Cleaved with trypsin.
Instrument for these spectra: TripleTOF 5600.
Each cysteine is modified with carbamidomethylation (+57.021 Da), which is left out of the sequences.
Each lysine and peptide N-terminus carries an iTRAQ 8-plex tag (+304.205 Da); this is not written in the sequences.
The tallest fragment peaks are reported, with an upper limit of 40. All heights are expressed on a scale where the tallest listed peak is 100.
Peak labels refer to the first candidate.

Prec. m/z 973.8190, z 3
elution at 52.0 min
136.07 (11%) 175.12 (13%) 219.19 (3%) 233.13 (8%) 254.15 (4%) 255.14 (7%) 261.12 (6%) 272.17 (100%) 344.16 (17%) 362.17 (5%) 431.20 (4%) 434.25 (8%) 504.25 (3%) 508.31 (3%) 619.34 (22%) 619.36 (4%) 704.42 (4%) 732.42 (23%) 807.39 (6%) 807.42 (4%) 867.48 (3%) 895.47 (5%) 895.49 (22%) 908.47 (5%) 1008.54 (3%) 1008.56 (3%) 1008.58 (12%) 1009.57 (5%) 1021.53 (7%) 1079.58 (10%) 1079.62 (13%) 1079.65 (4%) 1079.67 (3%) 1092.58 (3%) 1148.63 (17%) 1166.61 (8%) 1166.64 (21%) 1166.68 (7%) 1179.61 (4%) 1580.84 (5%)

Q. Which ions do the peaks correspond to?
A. 175.12 [y1 +R], 272.17 [y2 +P], 807.39 [y7], 1021.53 [y9 +LT], 1092.58 [y10 +A], 1179.61 [y11 +S], 434.25 [b1 +E], 619.34 [b3 +GQ], 732.42 [b4 +I], 895.49 [b5 +Y], 1008.56 [b6 +L], 1079.62 [b7 +A], 1166.64 [b8 +S], 255.14 [y2-NH3], 1148.63 [b8-H2O], 1580.84 [b12-H2O], 233.13 [int. PY-CO], 261.12 [int. PY], 344.16 [int. PYT-H2O], 362.17 [int. PYT], 504.25 [int. PYTAA], 136.07 [imm(Y)]

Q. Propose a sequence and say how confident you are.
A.
1) EGQIYLASPYTAAASALTGYVTDPR (0.99)